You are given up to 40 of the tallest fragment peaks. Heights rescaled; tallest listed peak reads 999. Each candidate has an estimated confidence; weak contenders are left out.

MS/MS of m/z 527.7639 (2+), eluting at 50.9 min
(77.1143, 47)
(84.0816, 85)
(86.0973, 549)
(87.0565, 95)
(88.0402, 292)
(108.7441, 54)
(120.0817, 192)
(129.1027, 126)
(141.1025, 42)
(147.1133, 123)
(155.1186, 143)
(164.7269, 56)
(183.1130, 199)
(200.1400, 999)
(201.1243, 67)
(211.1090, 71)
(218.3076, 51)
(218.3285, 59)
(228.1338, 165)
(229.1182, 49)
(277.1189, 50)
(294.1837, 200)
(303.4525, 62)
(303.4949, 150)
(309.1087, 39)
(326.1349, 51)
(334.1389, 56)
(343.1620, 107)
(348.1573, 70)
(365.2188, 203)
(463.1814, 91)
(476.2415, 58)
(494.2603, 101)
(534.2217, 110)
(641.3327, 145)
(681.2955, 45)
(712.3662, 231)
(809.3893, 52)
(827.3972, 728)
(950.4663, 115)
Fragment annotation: [(147.1133, "y1 +K"), (294.1837, "y2 +F"), (365.2188, "y3 +A"), (494.2603, "y4 +E"), (641.3327, "y5 +F"), (712.3662, "y6 +A"), (827.3972, "y7 +D"), (228.1338, "b2 +NL"), (343.1620, "b3 +D"), (129.1027, "y1-H2O"), (809.3893, "y7-H2O"), (211.1090, "b2-NH3"), (326.1349, "b3-NH3"), (87.0565, "a1"), (200.1400, "a2"), (201.1243, "internal LD-CO"), (229.1182, "internal LD"), (277.1189, "internal FE"), (334.1389, "internal DAF"), (348.1573, "internal AFE"), (463.1814, "internal DAFE"), (84.0816, "K-NH3 immonium"), (86.0973, "L/I immonium"), (88.0402, "D immonium"), (120.0817, "F immonium")]
Interpretation: NLDAFEAFK, confident
Precursor error: +0.1 ppm
Matched intensity: 80%
Cleavages seen: 7 of 8
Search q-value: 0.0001
Organism: Drosophila melanogaster
Measured neutral mass: 1053.513 Da

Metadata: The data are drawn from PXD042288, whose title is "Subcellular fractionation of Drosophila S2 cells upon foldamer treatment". Organism: Drosophila melanogaster. The sample: material: cultured cells; medium: Schneider's Drosophila medium; time: 48 h. The digestion used trypsin. Note that the data were acquired on Q Exactive HF with HCD fragmentation.